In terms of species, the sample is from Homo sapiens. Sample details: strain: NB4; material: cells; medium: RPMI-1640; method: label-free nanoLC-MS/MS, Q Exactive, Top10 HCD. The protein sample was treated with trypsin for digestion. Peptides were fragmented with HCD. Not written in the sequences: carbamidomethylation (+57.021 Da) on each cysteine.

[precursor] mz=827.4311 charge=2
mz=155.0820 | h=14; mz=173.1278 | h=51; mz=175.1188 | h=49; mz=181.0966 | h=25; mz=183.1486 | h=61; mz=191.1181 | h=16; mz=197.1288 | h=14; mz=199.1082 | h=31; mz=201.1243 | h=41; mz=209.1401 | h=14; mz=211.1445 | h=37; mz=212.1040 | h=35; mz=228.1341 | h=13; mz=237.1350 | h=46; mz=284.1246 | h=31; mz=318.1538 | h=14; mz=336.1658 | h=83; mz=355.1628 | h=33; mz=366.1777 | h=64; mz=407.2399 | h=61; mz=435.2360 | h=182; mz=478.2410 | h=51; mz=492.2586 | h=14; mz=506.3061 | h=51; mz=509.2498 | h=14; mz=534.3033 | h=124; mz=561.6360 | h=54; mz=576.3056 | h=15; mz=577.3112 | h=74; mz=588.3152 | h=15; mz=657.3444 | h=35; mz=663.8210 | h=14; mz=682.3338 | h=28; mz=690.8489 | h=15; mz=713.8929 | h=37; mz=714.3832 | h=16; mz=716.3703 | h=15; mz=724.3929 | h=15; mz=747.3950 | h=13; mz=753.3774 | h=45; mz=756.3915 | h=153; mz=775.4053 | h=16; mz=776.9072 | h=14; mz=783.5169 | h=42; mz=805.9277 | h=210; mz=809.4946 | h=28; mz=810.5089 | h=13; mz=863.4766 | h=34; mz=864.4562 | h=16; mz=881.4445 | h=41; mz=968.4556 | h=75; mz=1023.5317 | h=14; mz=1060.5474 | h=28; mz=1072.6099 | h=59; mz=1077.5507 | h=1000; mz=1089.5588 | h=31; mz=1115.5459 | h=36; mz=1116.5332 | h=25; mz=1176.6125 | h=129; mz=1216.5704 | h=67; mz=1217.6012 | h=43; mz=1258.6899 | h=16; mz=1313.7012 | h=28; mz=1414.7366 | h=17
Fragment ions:
y1 +R 175.1188
y4 +GNY 509.2498
y7 +CVL 881.4445
y9 +PV 1077.5507
y10 +V 1176.6125
y11 +H 1313.7012
y11^2 657.3444
y12 +T 1414.7366
y13^2 +P 756.3915
b4 478.2410
b5 +V 577.3112
y13-18^2 747.3950
internal PT-18 181.0966
internal VP 197.1288
internal PT 199.1082
internal HV-28 209.1401
internal HV 237.1350
internal PTH 336.1658
internal PTHV 435.2360
Sequence: (carb)-VPTHVPVCVLGNYR
Assignment confidence: 0.99
Modified residues: carbamylation on the N-terminus; Molecular formula: C73H116N22O20S; Calculated mass: 1652.8457 Da; Precursor error: +1.2 ppm; Share of listed intensity explained: 54%; Protein match: Rab-like protein 6 (RABL6, Q3YEC7); Precursor neutral mass: 1652.848 Da